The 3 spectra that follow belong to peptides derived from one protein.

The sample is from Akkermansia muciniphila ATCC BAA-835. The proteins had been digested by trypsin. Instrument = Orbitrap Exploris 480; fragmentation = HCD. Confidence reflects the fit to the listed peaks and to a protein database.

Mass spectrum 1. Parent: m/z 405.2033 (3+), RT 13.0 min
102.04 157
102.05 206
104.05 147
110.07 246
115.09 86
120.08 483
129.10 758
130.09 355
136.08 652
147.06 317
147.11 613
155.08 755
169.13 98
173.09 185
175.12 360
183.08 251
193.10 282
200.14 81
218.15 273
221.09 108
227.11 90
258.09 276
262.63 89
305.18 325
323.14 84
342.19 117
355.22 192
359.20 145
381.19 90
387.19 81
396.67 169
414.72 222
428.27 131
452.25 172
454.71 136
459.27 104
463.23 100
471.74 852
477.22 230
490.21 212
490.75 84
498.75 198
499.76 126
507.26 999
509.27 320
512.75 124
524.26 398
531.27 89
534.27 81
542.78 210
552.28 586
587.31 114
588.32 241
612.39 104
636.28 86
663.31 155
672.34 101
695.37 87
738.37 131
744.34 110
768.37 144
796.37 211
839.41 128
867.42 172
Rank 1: EAANRYGFSAK - 0.99
What each peak is:
| m/z | ion |
|---|---|
| 507.26 | y9++ |
| 471.74 | y8++ |
| 129.10 | y1-H2O |
| 136.08 | immonium Y |
| 147.11 | y1 |
| 120.08 | immonium F |
| 524.26 | b5-H2O |
| 130.09 | y1-NH3 |
| 305.18 | y3 |
| 509.27 | y5 |
| 193.10 | internal YG-CO |
| 218.15 | y2 |
| 183.08 | b2-H2O |
| 414.72 | y7++ |
| 490.21 | b9-NH3++ |
| 542.78 | y10++ |
| 102.05 | a1 |
| 498.75 | y9-NH3++ |
| 173.09 | a2 |
| 452.25 | y4 |
| 342.19 | internal ANR |
| 744.34 | b7-H2O |
| 221.09 | internal YG |
| 672.34 | y6 |
| 463.23 | y8-NH3++ |
| 262.63 | b5-H2O++ |
| 534.27 | y10-NH3++ |
| 200.14 | y2-H2O |

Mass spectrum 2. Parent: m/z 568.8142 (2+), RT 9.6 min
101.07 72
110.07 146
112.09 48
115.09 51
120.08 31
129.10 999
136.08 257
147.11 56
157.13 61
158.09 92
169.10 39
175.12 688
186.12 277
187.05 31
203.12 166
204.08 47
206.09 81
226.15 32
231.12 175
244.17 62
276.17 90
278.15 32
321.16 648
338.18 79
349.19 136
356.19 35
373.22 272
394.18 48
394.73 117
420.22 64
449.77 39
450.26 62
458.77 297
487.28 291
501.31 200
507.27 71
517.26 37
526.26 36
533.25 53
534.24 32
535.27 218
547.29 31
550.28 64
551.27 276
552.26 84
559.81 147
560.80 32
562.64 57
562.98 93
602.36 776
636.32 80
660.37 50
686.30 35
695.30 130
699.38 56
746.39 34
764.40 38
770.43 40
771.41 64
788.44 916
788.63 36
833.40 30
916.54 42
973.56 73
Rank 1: YGKWTKPTR - 0.99
What each peak is:
| m/z | ion |
|---|---|
| 788.44 | y6 |
| 602.36 | y5 |
| 175.12 | y1 |
| 458.77 | y7++ |
| 487.28 | y8++ |
| 186.12 | internal GK |
| 373.22 | y3 |
| 136.08 | immonium Y |
| 535.27 | b4 |
| 501.31 | y4 |
| 559.81 | parent-H2O++ |
| 349.19 | b3 |
| 394.73 | y6++ |
| 158.09 | y1-NH3 |
| 276.17 | y2 |
| 636.32 | b5 |
| 973.56 | y8 |
| 507.27 | a4 |
| 771.41 | y6-NH3 |
| 450.26 | y7-NH3++ |
| 112.09 | immonium R-NH3 |
| 916.54 | y7 |
| 770.43 | y6-H2O |
| 449.77 | y7-H2O++ |
| 764.40 | b6 |
| 517.26 | b4-H2O |
| 356.19 | y3-NH3 |
| 226.15 | internal KP |

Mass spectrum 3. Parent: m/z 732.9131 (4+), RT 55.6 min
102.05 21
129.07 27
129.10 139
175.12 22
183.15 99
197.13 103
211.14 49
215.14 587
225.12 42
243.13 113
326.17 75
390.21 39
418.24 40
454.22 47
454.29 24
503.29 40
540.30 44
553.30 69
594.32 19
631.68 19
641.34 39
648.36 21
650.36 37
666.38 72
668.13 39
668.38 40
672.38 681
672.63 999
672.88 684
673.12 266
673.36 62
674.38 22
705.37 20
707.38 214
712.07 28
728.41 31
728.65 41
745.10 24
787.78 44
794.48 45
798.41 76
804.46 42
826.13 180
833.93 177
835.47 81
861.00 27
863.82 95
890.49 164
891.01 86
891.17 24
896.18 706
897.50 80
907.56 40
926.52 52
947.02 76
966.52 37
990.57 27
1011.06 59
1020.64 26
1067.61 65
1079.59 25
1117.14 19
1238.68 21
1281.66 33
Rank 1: EIPLDQVLKILAEGKSDLMKGFISQR - 0.99
What each peak is:
| m/z | ion |
|---|---|
| 672.63 | y24++++ isotope |
| 896.18 | y24+++ |
| 672.88 | y24++++ 2nd isotope |
| 672.38 | y24++++ |
| 215.14 | a2 |
| 673.12 | y24++++ 3rd isotope |
| 707.38 | y6 |
| 826.13 | y22+++ |
| 833.93 | y15++ |
| 243.13 | b2 |
| 183.15 | internal IP-CO |
| 863.82 | y23+++ |
| 835.47 | y7 |
| 947.02 | y17++ |
| 798.41 | y14++ |
| 326.17 | internal PLD |
| 666.38 | internal PLDQVL |
| 553.30 | internal PLDQV |
| 1067.61 | y19++ |
| 1011.06 | y18++ |
| 211.14 | internal IP |
| 787.78 | y21+++ |
| 540.30 | y9++ |
| 225.12 | b2-H2O |
| 728.65 | parent-NH3++++ |
| 418.24 | y7++ |
| 503.29 | y4 |
| 390.21 | y3 |
| 641.34 | y11++ |
| 650.36 | y5 |
| 966.52 | y8 |
| 1281.66 | y11 |
| 728.41 | parent-H2O++++ |
| 712.07 | y19+++ |
| 1079.59 | y9 |
| 745.10 | y20+++ |
| 674.38 | y18+++ |
| 175.12 | y1 |
| 1238.68 | y22++ |
| 102.05 | a1 |
| 705.37 | y12++ |
| 631.68 | y17+++ |
| 1117.14 | y20++ |

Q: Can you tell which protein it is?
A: DNA topoisomerase (Amuc_0898, B2UQJ6).

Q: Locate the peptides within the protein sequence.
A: YGKWTKPTR (126-134), EAANRYGFSAK (303-313), EIPLDQVLKILAEGKSDLMKGFISQR (775-800).

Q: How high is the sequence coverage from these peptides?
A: Out of 869 residues, 46; that is 5%.